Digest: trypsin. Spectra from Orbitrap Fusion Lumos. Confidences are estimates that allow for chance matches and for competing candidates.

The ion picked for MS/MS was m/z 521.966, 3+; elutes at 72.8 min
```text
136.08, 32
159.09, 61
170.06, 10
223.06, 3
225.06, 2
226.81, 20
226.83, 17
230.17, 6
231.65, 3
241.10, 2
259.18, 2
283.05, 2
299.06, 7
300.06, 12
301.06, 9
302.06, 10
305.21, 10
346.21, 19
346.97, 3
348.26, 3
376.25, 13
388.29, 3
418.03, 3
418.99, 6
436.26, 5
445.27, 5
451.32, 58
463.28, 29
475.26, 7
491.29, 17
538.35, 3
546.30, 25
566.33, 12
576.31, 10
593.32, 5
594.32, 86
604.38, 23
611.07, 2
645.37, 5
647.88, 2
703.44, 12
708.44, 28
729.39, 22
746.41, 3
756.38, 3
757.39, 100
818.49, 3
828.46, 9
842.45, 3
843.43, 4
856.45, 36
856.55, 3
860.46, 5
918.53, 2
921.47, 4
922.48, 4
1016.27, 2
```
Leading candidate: [TMTpro]-ASMYVWAK[TMTpro], near certain
Modified residues: a TMTpro tag on the N-terminus and a TMTpro tag on K8
Bonds covered: 6 of 7
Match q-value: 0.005
Residues whose order the peaks leave open: W6-A7
Fragment annotation: 451.32: y1 | 708.44: y3 | 376.25: b1 | 463.28: b2 | 594.32: b3 | 757.39: b4 | 856.45: b5 | 346.21: y3-NH3++ | 445.27: b2-H2O | 576.31: b3-H2O | 348.26: a1 | 566.33: a3 | 729.39: a4 | 828.46: a5 | 136.08: imm Y | 159.09: imm W | 305.21: tag ion